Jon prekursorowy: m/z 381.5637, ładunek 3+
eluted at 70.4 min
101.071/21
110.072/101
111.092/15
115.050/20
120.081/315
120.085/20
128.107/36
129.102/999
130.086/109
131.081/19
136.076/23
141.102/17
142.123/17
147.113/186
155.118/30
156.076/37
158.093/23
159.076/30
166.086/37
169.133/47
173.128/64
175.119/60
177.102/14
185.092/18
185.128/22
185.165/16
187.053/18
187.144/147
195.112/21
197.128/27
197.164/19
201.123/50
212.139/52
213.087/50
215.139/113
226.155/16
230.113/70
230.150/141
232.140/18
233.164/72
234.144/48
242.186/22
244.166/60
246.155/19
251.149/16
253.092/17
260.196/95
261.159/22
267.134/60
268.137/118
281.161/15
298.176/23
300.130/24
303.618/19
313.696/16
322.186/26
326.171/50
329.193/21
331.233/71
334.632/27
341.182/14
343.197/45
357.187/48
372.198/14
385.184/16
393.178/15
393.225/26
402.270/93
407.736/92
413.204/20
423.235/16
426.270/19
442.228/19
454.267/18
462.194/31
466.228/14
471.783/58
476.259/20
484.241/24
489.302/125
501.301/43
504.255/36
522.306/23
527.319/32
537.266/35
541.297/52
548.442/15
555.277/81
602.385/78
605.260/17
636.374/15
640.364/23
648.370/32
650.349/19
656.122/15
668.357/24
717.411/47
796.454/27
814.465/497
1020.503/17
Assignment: VTKPDLSAALK [very strong, 99%]
Elemental formula: C51H91N13O16; Theoretical neutral mass: 1141.6707 Da; Matched intensity: 53%; Backbone bonds with an ion: 10 of 10; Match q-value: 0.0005; From protein: Neurofilament light polypeptide (NEFL, P07196)
Interpreted peaks: 147.11 [y1 +K], 260.20 [y2 +L], 331.23 [y3 +A], 402.27 [y4 +A], 489.30 [y5 +S], 602.39 [y6 +L], 717.41 [y7 +D], 814.47 [y8 +P], 407.74 [y8++], 471.78 [y9++ +K], 522.31 [y10++ +T], 201.12 [b2 +VT], 426.27 [b4 +KP], 541.30 [b5 +D], 129.10 [y1-H2O], 130.09 [y1-NH3], 242.19 [y2-H2O], 796.45 [y8-H2O], 636.37 [b6-H2O], 173.13 [a2], 230.11 [internal SAA], 326.17 [internal PDL], 341.18 [internal KPD], 343.20 [internal LSAA], 413.20 [internal PDLS], 442.23 [internal TKPD], 454.27 [internal KPDL], 484.24 [internal PDLSA], 555.28 [internal PDLSAA]

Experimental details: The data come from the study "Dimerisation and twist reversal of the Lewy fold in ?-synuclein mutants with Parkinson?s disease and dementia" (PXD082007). The sample is from Homo sapiens. Conditions of this sample: material: brain; extract: sarkosyl-insoluble fraction; clinical group: Parkinson's disease; method: label-free LC-MS/MS, Q Exactive Plus. Protease: trypsin. Note that fragmentation was by HCD.